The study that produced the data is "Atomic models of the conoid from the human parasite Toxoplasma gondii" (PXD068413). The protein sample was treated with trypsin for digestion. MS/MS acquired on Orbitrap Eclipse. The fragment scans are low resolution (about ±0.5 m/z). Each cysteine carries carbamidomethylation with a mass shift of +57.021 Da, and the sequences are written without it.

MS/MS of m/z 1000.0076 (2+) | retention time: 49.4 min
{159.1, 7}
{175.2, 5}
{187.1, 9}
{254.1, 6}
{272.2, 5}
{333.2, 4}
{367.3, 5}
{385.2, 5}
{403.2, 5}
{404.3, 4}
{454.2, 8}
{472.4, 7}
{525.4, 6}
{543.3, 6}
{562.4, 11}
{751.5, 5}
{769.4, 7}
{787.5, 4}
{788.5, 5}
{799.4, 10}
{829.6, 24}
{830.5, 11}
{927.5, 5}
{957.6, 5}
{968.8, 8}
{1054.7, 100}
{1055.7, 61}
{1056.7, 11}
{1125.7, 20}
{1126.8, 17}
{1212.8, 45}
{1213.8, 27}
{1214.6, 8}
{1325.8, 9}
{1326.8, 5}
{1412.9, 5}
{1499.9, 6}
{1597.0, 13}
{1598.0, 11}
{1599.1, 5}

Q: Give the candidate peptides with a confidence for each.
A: SVESPSSLSAPQPAVSAASAR (99%)

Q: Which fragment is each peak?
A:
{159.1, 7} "a2"
{175.2, 5} "y1"
{187.1, 9} "b2"
{254.1, 6} "none"
{272.2, 5} "none"
{333.2, 4} "y3"
{367.3, 5} "none"
{385.2, 5} "b4-H2O"
{403.2, 5} "b4"
{404.3, 4} "none"
{454.2, 8} "none"
{472.4, 7} "a5"
{525.4, 6} "none"
{543.3, 6} "none"
{562.4, 11} "y6"
{751.5, 5} "none"
{769.4, 7} "b8-H2O"
{787.5, 4} "b8"
{788.5, 5} "none"
{799.4, 10} "y17^2"
{829.6, 24} "y9"
{830.5, 11} "y9 isotope"
{927.5, 5} "b10-H2O"
{957.6, 5} "y10"
{968.8, 8} "none"
{1054.7, 100} "y11"
{1055.7, 61} "y11 isotope"
{1056.7, 11} "none"
{1125.7, 20} "y12"
{1126.8, 17} "y12 isotope"
{1212.8, 45} "y13"
{1213.8, 27} "y13 isotope"
{1214.6, 8} "none"
{1325.8, 9} "y14"
{1326.8, 5} "y14 isotope"
{1412.9, 5} "y15"
{1499.9, 6} "y16"
{1597.0, 13} "y17"
{1598.0, 11} "y17 isotope"
{1599.1, 5} "none"

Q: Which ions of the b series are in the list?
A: b2, b4 and b8.